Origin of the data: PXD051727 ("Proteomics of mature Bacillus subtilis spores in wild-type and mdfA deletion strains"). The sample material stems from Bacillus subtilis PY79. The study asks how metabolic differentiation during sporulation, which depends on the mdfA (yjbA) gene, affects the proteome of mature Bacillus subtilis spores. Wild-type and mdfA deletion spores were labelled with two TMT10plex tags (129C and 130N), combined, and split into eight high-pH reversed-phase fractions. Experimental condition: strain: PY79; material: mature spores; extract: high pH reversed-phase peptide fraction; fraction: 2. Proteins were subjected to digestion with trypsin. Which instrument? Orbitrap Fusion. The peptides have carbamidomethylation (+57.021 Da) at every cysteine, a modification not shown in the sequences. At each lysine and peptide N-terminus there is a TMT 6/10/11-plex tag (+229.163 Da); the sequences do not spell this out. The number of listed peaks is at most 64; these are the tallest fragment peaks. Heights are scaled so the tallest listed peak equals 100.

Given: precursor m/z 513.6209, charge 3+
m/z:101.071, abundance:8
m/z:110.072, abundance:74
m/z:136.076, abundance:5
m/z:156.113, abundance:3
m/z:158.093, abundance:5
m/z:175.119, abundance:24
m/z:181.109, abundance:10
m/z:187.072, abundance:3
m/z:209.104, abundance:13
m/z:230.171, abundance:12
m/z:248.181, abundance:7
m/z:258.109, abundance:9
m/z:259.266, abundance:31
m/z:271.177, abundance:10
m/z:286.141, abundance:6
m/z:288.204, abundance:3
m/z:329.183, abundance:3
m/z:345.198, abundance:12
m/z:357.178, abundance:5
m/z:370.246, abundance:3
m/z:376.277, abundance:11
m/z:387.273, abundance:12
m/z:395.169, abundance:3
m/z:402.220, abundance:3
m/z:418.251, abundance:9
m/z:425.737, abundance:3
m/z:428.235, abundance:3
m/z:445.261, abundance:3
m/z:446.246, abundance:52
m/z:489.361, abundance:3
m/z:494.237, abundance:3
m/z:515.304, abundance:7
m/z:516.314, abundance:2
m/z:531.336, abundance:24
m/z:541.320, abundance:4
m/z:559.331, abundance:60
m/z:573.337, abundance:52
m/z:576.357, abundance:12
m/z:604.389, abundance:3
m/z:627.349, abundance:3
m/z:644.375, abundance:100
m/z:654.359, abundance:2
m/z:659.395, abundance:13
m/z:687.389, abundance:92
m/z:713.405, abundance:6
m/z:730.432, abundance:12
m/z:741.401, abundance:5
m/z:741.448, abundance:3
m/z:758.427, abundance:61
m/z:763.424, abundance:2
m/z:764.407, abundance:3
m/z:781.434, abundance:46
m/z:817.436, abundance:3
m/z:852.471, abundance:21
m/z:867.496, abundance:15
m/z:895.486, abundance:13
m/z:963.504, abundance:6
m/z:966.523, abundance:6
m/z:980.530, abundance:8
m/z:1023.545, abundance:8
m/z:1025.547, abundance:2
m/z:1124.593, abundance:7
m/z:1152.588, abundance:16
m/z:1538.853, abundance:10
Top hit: DTIQAHAGEVLR (confident, 99%)
Modifications: only the fixed ones
Molecular formula: C63[13C]4H112N19[15N]O21
Precursor error: -0.4 ppm
Protein match: Laccase (cotA, P07788)
Position in protein: 465-476
Measured neutral mass: 1537.841 Da
Stretches of unproven order: none
What each peak is:
- 644.375: y6+
- 687.389: b4+
- 110.072: imm H
- 758.427: b5+
- 559.331: b3+
- 573.337: y5+
- 446.246: b2+
- 781.434: y7+
- 175.119: y1+
- 531.336: a3+
- 852.471: y8+
- 1152.588: b9+
- 867.496: a6+
- 659.395: a4+
- 895.486: b6+
- 209.104: int AH
- 387.273: y3+
- 230.171: intact tag
- 730.432: a5+
- 345.198: b1+
- 1538.853: parent+
- 181.109: int AH-CO
- 271.177: y2-NH3+
- 258.109: int AGE
- 418.251: a2+
- 980.530: y9+
- 101.071: imm Q
- 1023.545: b8+
- 1124.593: a9+
- 963.504: y9-NH3+
- 966.523: b7+
- 286.141: int GEV
- 741.401: b5-NH3+
- 357.178: int AGEV
- 158.093: y1-NH3+
- 541.320: b3-H2O+
- 288.204: y2+
- 395.169: int HAGE
- 764.407: y7-NH3+
- 187.072: int GE
- 627.349: y6-NH3+
- 428.235: b2-H2O+
- 370.246: y3-NH3+
- 516.314: y4+
- 763.424: y7-H2O+